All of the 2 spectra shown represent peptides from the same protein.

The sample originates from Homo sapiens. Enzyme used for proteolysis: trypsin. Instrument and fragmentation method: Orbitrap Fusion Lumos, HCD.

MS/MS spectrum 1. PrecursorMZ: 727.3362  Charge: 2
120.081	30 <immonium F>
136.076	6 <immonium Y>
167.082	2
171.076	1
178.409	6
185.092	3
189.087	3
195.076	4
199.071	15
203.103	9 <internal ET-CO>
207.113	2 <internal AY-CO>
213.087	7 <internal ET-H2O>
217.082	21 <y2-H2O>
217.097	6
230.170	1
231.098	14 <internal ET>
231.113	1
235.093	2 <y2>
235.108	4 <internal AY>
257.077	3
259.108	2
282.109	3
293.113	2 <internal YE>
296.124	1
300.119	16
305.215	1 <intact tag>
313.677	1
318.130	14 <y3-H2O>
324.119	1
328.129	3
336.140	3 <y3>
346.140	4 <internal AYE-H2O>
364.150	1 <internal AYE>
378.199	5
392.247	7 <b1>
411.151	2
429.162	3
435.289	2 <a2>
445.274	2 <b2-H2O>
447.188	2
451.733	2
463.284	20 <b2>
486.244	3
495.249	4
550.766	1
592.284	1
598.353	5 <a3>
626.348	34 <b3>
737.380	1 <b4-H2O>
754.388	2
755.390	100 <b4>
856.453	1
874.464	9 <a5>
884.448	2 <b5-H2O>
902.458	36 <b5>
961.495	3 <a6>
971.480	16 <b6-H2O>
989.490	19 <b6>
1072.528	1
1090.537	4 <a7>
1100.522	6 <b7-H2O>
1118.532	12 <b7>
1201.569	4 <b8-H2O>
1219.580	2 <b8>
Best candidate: (+304.21)-SAYEFSETES
Conf.: 0.99
Not ruled out: -

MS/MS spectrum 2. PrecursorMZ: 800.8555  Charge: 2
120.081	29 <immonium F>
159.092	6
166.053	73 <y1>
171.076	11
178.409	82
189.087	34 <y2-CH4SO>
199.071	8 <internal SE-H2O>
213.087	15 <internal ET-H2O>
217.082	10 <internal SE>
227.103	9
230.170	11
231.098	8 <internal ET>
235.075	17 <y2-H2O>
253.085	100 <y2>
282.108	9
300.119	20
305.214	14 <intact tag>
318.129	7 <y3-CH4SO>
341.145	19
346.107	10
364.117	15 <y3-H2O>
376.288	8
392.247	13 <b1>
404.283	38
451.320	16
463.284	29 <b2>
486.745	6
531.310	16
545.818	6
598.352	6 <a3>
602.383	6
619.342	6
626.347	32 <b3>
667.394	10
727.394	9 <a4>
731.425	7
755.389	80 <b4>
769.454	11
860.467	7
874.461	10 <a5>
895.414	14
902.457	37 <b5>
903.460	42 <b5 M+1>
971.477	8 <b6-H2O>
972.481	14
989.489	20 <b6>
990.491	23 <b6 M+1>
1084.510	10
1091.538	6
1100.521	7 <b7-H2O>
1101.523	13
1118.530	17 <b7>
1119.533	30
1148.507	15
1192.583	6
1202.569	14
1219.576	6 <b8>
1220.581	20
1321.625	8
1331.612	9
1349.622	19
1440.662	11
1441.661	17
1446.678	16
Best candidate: (+304.21)-SAYEFSETESM(+15.99)
Conf.: 0.99
Not ruled out: -

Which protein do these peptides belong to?
Leukotriene A-4 hydrolase (LTA4H, P09960).

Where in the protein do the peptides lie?
SAYEFSETES (231-240), SAYEFSETESM (231-241).

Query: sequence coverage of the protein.
That is 11 of 611 residues, so 2%.